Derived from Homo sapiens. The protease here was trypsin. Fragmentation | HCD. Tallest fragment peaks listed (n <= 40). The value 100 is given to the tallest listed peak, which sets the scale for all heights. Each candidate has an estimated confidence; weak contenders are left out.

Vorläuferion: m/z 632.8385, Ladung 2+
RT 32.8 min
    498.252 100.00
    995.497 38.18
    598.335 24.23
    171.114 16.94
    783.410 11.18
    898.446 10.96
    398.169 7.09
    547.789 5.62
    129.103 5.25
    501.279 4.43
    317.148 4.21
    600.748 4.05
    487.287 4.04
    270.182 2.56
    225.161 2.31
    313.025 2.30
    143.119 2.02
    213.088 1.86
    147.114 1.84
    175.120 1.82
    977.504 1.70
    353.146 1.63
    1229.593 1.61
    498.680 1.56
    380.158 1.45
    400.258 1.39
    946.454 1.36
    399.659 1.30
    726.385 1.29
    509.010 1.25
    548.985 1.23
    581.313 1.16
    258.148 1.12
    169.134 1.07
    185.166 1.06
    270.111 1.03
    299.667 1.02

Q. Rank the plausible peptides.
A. VAVPN(deam)GQPPSAAR
Estimated confidence: very high
Competing matches: n/a

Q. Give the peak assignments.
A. [(175.120, "y1"), (501.279, "y5"), (598.335, "y6"), (299.667, "y6^2"), (726.385, "y7"), (783.410, "y8"), (898.446, "y9"), (995.497, "y10"), (498.252, "y10^2"), (547.789, "y11^2"), (171.114, "b2"), (270.182, "b3"), (581.313, "y6-NH3"), (143.119, "a2"), (213.088, "int(PN(deam))"), (270.111, "int(PN(deam)G)"), (398.169, "int(PN(deam)GQ)")]

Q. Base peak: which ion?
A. Assignment for m/z 498.252: y10^2, i.e. the last 10 residues (PNGQPPSAAR), charge 2+.

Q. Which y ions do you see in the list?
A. y1, y5, y6, y7, y8, y9, y10 and y11.

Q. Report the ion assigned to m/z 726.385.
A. The peak at m/z 726.385 is assigned to y7, which represents the last 7 residues (QPPSAAR), charge 1+.